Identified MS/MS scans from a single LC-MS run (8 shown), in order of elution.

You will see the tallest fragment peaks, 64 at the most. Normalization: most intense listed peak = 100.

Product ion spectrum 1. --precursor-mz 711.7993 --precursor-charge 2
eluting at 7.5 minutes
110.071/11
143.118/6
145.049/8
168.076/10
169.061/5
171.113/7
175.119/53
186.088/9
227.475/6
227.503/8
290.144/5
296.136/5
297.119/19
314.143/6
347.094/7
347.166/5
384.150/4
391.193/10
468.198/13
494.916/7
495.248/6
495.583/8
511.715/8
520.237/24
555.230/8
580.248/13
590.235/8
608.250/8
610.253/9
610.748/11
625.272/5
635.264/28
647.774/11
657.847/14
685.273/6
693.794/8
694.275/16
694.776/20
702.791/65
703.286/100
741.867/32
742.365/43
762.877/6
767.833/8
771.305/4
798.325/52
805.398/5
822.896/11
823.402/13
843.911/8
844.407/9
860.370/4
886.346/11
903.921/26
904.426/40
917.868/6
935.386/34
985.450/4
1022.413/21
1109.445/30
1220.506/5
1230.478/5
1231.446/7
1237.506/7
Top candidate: QGQSSHYDETDR (firm)
Intensity explained: 62%
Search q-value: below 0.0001
Interpreted peaks: 110.07 (H immonium), 168.08 (b2-H2O), 169.06 (b2-NH3), 175.12 (y1), 186.09 (b2), 290.14 (y2), 296.14 (b3-H2O), 297.12 (b3-NH3), 314.14 (b3), 384.15 (b4-NH3), 391.19 (y3), 468.20 (y7^2), 511.72 (y8^2), 520.24 (y4), 555.23 (y9^2), 608.25 (b6-NH3), 610.25 (y10-H2O^2), 610.75 (y10-NH3^2), 625.27 (b6), 635.26 (y5), 647.77 (y11^2), 702.79 (precursor-H2O^2), 703.29 (precursor-NH3^2), 771.31 (b7-NH3), 798.33 (y6), 886.35 (b8-NH3), 935.39 (y7), 1022.41 (y8), 1109.45 (y9), 1230.48 (b11-H2O), 1231.45 (b11-NH3), 1237.51 (y10)

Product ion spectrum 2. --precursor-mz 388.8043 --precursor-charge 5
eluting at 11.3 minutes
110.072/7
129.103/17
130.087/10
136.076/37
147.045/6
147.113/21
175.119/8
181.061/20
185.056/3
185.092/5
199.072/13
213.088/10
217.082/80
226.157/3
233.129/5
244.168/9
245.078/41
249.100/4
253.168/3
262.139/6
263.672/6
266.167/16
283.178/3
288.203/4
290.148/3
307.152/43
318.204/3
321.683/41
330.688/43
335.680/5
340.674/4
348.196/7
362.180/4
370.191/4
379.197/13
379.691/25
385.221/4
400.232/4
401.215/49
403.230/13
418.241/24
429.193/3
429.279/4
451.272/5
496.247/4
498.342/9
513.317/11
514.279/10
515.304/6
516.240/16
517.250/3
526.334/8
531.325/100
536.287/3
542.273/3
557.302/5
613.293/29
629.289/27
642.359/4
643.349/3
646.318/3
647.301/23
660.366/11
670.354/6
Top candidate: YQHLLDDNKEGTPGKPK (good)
Intensity explained: 15%
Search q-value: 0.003
Interpreted peaks: 110.07 (H immonium), 129.10 (y1-H2O), 130.09 (y1-NH3), 136.08 (Y immonium), 147.11 (y1), 226.16 (y2-H2O), 244.17 (y2), 263.67 (y5^2), 429.19 (b3), 429.28 (y4), 514.28 (a4), 526.33 (y5), 542.27 (b4)

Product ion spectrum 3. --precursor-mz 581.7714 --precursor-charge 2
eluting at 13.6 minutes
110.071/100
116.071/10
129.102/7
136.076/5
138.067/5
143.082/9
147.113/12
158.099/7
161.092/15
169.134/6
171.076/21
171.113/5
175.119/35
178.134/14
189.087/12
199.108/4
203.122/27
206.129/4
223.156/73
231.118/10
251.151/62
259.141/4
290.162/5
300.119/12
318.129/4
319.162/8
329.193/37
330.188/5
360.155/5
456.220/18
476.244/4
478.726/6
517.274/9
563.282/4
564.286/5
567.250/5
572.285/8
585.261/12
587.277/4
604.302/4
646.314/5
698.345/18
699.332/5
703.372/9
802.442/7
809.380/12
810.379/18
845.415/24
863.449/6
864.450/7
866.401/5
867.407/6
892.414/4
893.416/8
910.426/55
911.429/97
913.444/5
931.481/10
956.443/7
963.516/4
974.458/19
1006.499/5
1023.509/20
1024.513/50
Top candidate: STEFLEHGDK (firm)
Intensity explained: 30%
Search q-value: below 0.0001
Interpreted peaks: 110.07 (H immonium), 129.10 (y1-H2O), 147.11 (y1), 161.09 (a2), 171.08 (b2-H2O), 189.09 (b2), 300.12 (b3-H2O), 318.13 (b3), 319.16 (y3), 456.22 (y4), 478.73 (y8-H2O^2), 567.25 (y5-H2O), 585.26 (y5), 698.35 (y6), 845.42 (y7), 956.44 (y8-H2O), 974.46 (y8)
Likely also present: HLTYENVER/2 at m/z 580.79, with 175.12 (y1), 251.15 (b2), 517.27 (y4), 646.31 (y5), 809.38 (y6), 910.43 (y7), 1023.51 (y8)

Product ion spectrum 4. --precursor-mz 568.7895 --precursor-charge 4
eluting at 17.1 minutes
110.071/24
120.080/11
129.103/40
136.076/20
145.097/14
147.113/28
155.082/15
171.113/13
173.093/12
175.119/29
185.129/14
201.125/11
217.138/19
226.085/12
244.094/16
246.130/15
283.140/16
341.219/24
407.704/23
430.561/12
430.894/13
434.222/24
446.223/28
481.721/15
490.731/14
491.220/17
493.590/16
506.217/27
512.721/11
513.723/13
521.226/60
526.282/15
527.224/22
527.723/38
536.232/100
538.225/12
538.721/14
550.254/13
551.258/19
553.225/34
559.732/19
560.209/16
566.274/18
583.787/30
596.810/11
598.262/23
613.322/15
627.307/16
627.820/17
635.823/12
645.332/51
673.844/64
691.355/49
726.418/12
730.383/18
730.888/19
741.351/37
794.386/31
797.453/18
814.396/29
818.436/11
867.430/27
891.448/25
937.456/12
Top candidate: RPLGQMRPDDSKPPVYGAC[+57.0215]K (good)
Intensity explained: 26%
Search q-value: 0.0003
Interpreted peaks: 129.10 (y1-H2O), 136.08 (Y immonium), 147.11 (y1), 175.12 (b3-H2O^2), 446.22 (y8^2), 493.59 (b13^3), 526.28 (b9^2), 583.79 (b10^2), 598.26 (y5), 613.32 (b16^3), 627.31 (b11^2), 691.36 (b12^2), 730.89 (b13-H2O^2), 794.39 (y7), 891.45 (y8)

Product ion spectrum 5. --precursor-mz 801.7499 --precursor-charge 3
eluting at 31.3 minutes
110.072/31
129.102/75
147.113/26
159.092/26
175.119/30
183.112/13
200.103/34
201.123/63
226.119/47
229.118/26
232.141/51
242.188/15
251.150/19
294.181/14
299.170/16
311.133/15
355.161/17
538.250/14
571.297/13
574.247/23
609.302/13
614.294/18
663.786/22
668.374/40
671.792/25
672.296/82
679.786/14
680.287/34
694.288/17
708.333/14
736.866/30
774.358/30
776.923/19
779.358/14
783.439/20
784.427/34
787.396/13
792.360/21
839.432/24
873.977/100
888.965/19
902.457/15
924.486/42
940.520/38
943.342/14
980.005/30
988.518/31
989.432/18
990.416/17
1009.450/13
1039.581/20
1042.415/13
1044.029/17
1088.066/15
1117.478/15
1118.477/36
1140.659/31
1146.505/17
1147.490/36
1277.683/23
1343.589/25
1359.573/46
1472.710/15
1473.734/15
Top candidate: EVAQQAVDADVHTVGVSTLAAGHK (good)
Intensity explained: 36%
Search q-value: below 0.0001
Interpreted peaks: 110.07 (H immonium), 129.10 (y1-H2O), 147.11 (y1), 200.10 (int(AAG)), 201.12 (a2), 229.12 (b2), 299.17 (int(VAQ)), 609.30 (b6-H2O), 784.43 (y8), 839.43 (y17^2), 888.97 (y18^2), 924.49 (y19^2), 940.52 (y10), 980.01 (y20-NH3^2), 988.52 (y20^2), 1009.45 (b10-H2O), 1039.58 (y11), 1044.03 (y21-NH3^2), 1088.07 (y22^2), 1140.66 (y12), 1277.68 (y13)

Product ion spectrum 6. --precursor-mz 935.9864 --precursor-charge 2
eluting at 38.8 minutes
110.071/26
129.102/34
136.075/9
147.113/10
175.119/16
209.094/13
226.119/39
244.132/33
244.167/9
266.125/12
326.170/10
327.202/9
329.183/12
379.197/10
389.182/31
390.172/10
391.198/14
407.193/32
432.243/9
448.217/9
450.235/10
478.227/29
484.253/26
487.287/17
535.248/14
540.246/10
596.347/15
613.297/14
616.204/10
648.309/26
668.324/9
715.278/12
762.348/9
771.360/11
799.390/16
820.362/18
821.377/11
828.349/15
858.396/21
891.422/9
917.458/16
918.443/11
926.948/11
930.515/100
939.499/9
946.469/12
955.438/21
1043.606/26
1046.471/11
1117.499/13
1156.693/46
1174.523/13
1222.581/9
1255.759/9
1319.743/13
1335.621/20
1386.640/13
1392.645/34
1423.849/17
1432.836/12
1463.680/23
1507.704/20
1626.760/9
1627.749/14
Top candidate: DGDC[+57.0215]PAVLIPSKPFAQR (good)
Intensity explained: 22%
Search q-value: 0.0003
Interpreted peaks: 175.12 (y1), 616.20 (b6), 715.28 (b7), 828.35 (b8), 930.52 (y8), 1043.61 (y9), 1156.69 (y10), 1255.76 (y11), 1423.85 (y13)

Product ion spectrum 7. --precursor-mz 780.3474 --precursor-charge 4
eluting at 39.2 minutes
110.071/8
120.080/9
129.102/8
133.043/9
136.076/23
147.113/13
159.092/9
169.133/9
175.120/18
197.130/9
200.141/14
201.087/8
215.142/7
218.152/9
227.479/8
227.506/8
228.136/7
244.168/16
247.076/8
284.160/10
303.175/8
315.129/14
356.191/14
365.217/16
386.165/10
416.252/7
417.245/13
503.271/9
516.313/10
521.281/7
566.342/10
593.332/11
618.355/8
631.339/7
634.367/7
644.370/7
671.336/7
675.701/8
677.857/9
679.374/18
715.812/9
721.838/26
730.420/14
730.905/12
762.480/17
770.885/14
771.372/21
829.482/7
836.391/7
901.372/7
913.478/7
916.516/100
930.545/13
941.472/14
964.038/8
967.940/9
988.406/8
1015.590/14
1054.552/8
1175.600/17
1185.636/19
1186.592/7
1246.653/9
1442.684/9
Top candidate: NLQPVC[+57.0215]GDDGQTYNNPC[+57.0215]MLC[+57.0215]HENLIR (good)
Intensity explained: 21%
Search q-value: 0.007
Interpreted peaks: 110.07 (H immonium), 133.04 (C(cam) immonium), 136.08 (Y immonium), 175.12 (y1), 200.14 (a2), 228.14 (b2), 356.19 (b3), 644.37 (y5), 721.84 (y11^2), 941.47 (y7), 967.94 (y15^2), 1054.55 (y8), 1442.68 (y11)

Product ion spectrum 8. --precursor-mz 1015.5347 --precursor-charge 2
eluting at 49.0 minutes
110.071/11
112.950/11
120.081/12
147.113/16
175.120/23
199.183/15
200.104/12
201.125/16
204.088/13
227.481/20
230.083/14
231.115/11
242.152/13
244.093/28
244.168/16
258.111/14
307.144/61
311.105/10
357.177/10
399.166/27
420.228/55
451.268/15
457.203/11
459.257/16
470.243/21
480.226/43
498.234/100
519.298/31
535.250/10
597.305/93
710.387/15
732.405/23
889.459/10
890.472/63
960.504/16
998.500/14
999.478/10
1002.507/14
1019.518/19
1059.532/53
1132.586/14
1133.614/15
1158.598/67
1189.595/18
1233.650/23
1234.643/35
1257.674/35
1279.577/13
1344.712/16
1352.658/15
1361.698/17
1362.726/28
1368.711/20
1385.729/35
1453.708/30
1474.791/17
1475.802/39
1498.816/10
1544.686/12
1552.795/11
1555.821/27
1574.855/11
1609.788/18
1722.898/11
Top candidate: AQQEVLQTLEPQVDYLR (firm)
Intensity explained: 15%
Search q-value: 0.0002
Interpreted peaks: 175.12 (y1), 200.10 (b2), 451.27 (y3), 457.20 (b4), 890.47 (y7), 1002.51 (y8-NH3), 1019.52 (y8), 1132.59 (y9), 1233.65 (y10), 1361.70 (y11), 1474.79 (y12)

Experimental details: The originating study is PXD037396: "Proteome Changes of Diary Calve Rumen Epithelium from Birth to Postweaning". The sample analysed here came from Bos taurus. The study follows how the rumen epithelium of dairy calves changes in protein make-up from birth to after weaning. Male Holstein calves were sampled at day 0, 30, 60 and 90 of age, five per age. Their rumen epithelium was profiled by label-free shotgun proteomics. Recorded for this sample: strain: Holstein; material: rumen epithelium. Peptides were produced with trypsin as the protease. Acquisition details: instrument Q Exactive HF, fragmentation HCD.